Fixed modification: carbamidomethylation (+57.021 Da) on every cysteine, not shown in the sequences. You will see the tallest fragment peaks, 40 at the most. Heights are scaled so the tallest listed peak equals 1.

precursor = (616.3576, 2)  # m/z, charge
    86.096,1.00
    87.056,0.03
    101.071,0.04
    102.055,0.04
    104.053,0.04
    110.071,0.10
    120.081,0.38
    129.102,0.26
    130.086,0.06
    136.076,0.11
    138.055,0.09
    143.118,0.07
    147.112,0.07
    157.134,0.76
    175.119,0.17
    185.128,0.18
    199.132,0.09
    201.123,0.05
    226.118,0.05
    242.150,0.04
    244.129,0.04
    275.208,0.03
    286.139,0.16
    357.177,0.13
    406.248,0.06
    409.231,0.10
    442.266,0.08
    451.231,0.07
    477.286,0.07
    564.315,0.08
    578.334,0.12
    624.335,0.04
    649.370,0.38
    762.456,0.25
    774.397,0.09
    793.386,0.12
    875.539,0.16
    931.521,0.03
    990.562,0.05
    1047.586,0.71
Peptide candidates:
1) AIGDLIATAMKK	almost certain, 99%
Modified residues: none
Calculated mass: 1230.7006 Da
Precursor error: +0.0 ppm
Share of listed intensity explained: 72%
Cleavages seen: 10 of 11
Order not shown by the fragments: A1-I2
Matched peaks: imm L/I = 86.10; imm M = 104.05; y1-18 = 129.10; y1-17 = 130.09; y1 = 147.11; a2 = 157.13; b2 = 185.13; internal ATA-18 = 226.12; b3 = 242.15; internal ATA = 244.13; y2 = 275.21; internal IGD = 286.14; b4 = 357.18; y3 = 406.25; y4 = 477.29; y5 = 578.33; y6 = 649.37; y7 = 762.46; y8 = 875.54; y9 = 990.56; y10 = 1047.59

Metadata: The material is from Schistosoma mansoni. The study maps the proteins of the esophagus and gut of adult Schistosoma mansoni to find vaccine candidates targeted by protective immunity. Dissected esophageal fragments and male heads were compared by shotgun proteomics with the posterior third of the male body, used as a reference proteome for relative quantification. The sample: material: esophageal fragment; time: adult, 45 days after mouse infection. Protease: trypsin.